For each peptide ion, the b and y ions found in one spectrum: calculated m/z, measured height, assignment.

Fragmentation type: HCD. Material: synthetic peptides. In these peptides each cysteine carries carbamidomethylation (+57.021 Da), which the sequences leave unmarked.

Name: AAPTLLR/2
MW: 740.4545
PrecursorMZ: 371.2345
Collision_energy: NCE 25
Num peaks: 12
143.081 8 b2
175.119 2 y1
240.134 1 b3
251.671 1 y4^2
288.203 2 y2
300.197 100 y5^2
335.716 1 y6^2
341.182 1 b4
401.287 11 y3
502.335 21 y4
599.388 30 y5
670.425 1 y6

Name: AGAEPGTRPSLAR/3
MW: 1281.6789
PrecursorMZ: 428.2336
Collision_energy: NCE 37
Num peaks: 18
129.066 25 b2
175.119 21 y1
200.103 13 b3
246.156 2 y2
272.166 1 y5^2
329.146 1 b4
350.217 2 y6^2
359.240 1 y3
400.741 3 y7^2
429.251 19 y8^2
446.272 2 y4
477.778 100 y9^2
542.299 5 y10^2
543.325 25 y5
577.817 8 y11^2
606.328 20 y12^2
954.548 1 y9
1037.537 1 b11

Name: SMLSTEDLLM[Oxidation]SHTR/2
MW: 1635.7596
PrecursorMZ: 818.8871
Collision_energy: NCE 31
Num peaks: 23
175.119 13 y1
219.080 100 b2
276.167 15 y2
332.164 31 b3
413.226 15 y3
419.196 11 b4
437.234 2 y7^2
494.748 2 y8^2
500.258 35 y4
559.269 2 y9^2
609.793 10 y10^2
647.293 29 y5
649.286 2 b6
653.309 19 y11^2
709.851 23 y12^2
760.377 37 y6
764.313 9 b7
873.461 27 y7
988.488 41 y8
1117.531 32 y9
1218.578 34 y10
1305.610 52 y11
1418.694 13 y12

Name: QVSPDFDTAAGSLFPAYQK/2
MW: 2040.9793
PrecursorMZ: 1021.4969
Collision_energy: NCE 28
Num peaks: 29
147.113 4 y1
228.134 27 b2
275.171 10 y2
315.166 23 b3
438.235 12 y3
509.272 4 y4
527.246 1 b5
606.325 100 y5
674.314 4 b6
753.393 24 y6
789.341 2 b7
864.417 23 y16^2
866.477 7 y7
890.389 1 b8
907.933 15 y17^2
953.509 9 y8
957.468 4 y18^2
961.426 4 b9
1010.531 39 y9
1032.463 4 b10
1081.568 30 y10
1152.605 16 y11
1253.652 17 y12
1289.601 1 b13
1368.679 14 y13
1436.669 4 b14
1515.748 4 y14
1727.828 5 y16
1814.859 2 y17

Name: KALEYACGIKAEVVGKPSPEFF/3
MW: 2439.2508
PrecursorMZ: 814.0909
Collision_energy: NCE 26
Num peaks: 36
166.086 45 y1
200.139 32 b2
313.155 46 y2
313.223 20 b3
442.266 12 b4
539.250 47 y4
603.321 57 b11^2
605.329 24 b5
618.319 8 y11^2
653.838 13 y12^2
667.842 76 b12^2
676.366 23 b6
717.376 65 b13^2
717.885 63 y13^2
723.335 74 y6
766.911 51 b14^2
795.421 16 b15^2
836.397 11 b7
851.430 15 y7
859.469 42 b16^2
882.953 13 y16^2
893.419 31 b8
908.451 93 y8
918.472 22 y17^2
951.511 25 b18^2
1000.003 28 y18^2
1006.503 91 b9
1007.520 100 y9
1064.525 65 y19^2
1106.588 40 y10
1121.067 59 y20^2
1134.598 10 b10
1138.093 17 b21^2
1156.585 54 y21^2
1235.631 21 y11
1306.668 26 y12

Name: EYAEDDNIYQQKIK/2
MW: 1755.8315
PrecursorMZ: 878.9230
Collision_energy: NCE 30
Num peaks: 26
147.113 27 y1
260.197 28 y2
293.113 47 b2
364.150 21 b3
388.292 28 y3
493.193 7 b4
516.350 24 y4
517.803 8 y8^2
575.317 11 y9^2
608.220 3 b5
632.830 15 y10^2
644.409 32 y5
697.352 29 y11^2
723.247 5 b6
732.870 84 y12^2
807.472 100 y6
814.402 27 y13^2
837.290 6 b7
920.556 23 y7
950.374 18 b8
1034.599 38 y8
1149.626 34 y9
1264.653 59 y10
1393.696 38 y11
1464.733 33 y12
1610.733 5 b13

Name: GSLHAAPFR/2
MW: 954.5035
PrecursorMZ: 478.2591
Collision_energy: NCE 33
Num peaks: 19
145.061 3 b2
175.119 21 y1
258.145 2 b3
317.669 1 b7^2
322.187 4 y2
349.690 100 y6^2
391.203 1 b8^2
395.204 18 b4
406.232 13 y7^2
419.240 19 y3
449.748 5 y8^2
466.241 12 b5
490.277 45 y4
537.278 7 b6
561.314 98 y5
634.331 5 b7
698.373 31 y6
781.399 1 b8
811.457 3 y7

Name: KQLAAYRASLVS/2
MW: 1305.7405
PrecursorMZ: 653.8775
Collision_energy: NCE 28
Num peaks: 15
106.050 2 y1
205.118 13 y2
257.161 12 b2
370.245 12 b3
441.282 6 b4
495.280 8 b9^2
551.822 35 b10^2
601.356 90 b11^2
632.373 5 y6
795.436 17 y7
866.473 28 y8
937.510 67 y9
1050.594 100 y10
1102.637 13 b10
1178.653 49 y11

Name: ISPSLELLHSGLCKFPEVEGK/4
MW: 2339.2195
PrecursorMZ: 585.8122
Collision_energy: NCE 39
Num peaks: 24
147.113 27 y1
201.123 65 b2
204.134 47 y2
298.176 10 b3
329.674 16 y6^2
333.177 22 y3
432.245 34 y4
534.277 4 y14^3
547.271 5 y9^2
561.288 10 y5
632.324 5 y11^2
658.341 100 y6
675.840 4 y12^2
744.369 19 y13^2
800.911 5 y14^2
805.409 23 y7
857.453 6 y15^2
921.975 6 y16^2
933.504 10 y8
1022.033 4 y18^2
1093.535 7 y9
1263.640 4 y11
1350.672 9 y12
1487.731 5 y13

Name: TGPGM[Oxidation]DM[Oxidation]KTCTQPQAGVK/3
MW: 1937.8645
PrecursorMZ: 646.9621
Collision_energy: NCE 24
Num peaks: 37
147.113 14 y1
159.076 16 b2
256.129 5 b3
300.179 4 y6^2
303.203 4 y3
313.151 6 b4
374.240 4 y4
425.675 4 b8^2
460.186 4 b5
476.199 6 b9^2
494.748 4 y9^2
502.298 3 y5
545.271 9 y10^2
556.214 17 b10^2
575.213 11 b6
599.351 100 y6
606.738 7 b11^2
609.319 7 y11^2
670.768 35 b12^2
682.837 33 y12^2
722.248 3 b7
727.410 13 y7
740.350 27 y13^2
783.323 3 b14^2
813.868 20 y14^2
818.842 3 b15^2
828.457 25 y8
842.379 44 y15^2
847.353 9 b16^2
850.343 7 b8
890.905 49 y16^2
896.887 7 b17^2
919.416 9 y17^2
988.488 10 y9
1089.536 5 y10
1111.422 3 b10
1340.528 2 b12

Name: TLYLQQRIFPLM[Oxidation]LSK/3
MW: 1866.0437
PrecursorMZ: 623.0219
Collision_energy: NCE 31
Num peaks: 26
147.113 6 y1
215.139 34 b2
234.145 10 y2
347.229 6 y3
352.704 2 y6^2
378.202 7 b3
426.238 1 y7^2
452.256 3 b7^2
491.286 1 b4
494.264 3 y4
560.831 1 y9^2
582.332 1 b9^2
607.348 1 y5
624.860 5 y10^2
688.890 17 y11^2
704.401 19 y6
745.432 32 y12^2
760.918 1 b12^2
826.963 100 y13^2
851.470 6 y7
883.505 4 y14^2
903.505 1 b7
964.554 1 y8
1016.589 1 b8
1163.657 1 b9
1376.772 1 y11